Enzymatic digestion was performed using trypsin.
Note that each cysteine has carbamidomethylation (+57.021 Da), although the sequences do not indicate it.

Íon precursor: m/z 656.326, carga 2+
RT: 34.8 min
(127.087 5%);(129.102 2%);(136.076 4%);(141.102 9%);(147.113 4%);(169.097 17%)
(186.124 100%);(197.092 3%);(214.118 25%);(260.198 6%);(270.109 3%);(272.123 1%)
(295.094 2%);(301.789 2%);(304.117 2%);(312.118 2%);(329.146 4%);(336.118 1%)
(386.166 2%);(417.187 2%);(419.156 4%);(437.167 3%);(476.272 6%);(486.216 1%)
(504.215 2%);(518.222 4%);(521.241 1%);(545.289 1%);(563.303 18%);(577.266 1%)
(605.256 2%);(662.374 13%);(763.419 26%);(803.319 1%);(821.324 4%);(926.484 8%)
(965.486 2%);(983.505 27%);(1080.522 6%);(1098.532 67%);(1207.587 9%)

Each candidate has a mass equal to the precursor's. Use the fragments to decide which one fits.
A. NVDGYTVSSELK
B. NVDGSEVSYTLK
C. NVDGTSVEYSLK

Answer: A (NVDGYTVSSELK). b and y ions matched: 12 for A, 8 for B and 8 for C.

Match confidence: 0.99
Matched peaks: 147.113: y1 +K | 260.198: y2 +L | 476.272: y4 +SE | 563.303: y5 +S | 662.374: y6 +V | 763.419: y7 +T | 926.484: y8 +Y | 983.505: y9 +G | 1098.532: y10 +D | 214.118: b2 +NV | 329.146: b3 +D | 386.166: b4 +G | 129.102: y1-H2O | 545.289: y5-H2O | 965.486: y9-H2O | 1080.522: y10-H2O | 197.092: b2-NH3 | 312.118: b3-NH3 | 186.124: a2 | 272.123: VDG internal | 304.117: SSE internal | 336.118: DGY internal | 437.167: DGYT internal | 136.076: imm. Y